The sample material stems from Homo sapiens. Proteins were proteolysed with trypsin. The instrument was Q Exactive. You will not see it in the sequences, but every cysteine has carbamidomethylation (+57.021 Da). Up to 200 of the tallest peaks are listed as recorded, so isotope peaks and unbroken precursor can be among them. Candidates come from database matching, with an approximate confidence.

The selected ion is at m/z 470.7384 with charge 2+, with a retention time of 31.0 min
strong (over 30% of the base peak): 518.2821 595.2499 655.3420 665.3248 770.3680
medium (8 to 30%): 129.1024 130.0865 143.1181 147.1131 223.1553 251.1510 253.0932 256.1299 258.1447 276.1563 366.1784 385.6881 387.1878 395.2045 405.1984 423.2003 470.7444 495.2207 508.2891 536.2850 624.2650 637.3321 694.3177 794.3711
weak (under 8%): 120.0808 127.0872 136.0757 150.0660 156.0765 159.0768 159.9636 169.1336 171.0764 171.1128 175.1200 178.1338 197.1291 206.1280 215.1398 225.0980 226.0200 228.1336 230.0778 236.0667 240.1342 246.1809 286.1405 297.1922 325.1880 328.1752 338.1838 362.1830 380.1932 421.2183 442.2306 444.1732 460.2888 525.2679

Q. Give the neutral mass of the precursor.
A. 939.462 Da, found by subtracting 1.00728 from the m/z and multiplying the difference by 2.

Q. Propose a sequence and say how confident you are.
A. {"GLDHLEEK": "99%"}

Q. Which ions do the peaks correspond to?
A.
y6 770.3680
b6 665.3248
y5 655.3420
y4 518.2821
precursor(2+) 470.7444
b5 536.2850
a5 508.2891
b7 794.3711
a3 258.1447
a2 143.1181
b4 423.2003
y6(2+) 385.6881
y5-H2O 637.3321
internal DHLE 495.2207
y1 147.1131
internal LDH 366.1784
y3-H2O 387.1878
y1-H2O 129.1024
internal DH 253.0932
a4 395.2045
internal HL 251.1510
y3 405.1984
y2 276.1563
y1-NH3 130.0865
internal HL-CO 223.1553
y5(2+) 328.1752
b2 171.1128
internal HLE 380.1932
y7(2+) 442.2306
internal DH-CO 225.0980
internal HLE-H2O 362.1830
b3 286.1405

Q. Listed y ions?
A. y1, y2, y3, y4, y5, y6 and y7.

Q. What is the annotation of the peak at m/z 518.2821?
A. Peak at m/z 518.2821, assigned y4: the last 4 residues (LEEK), charge 1+.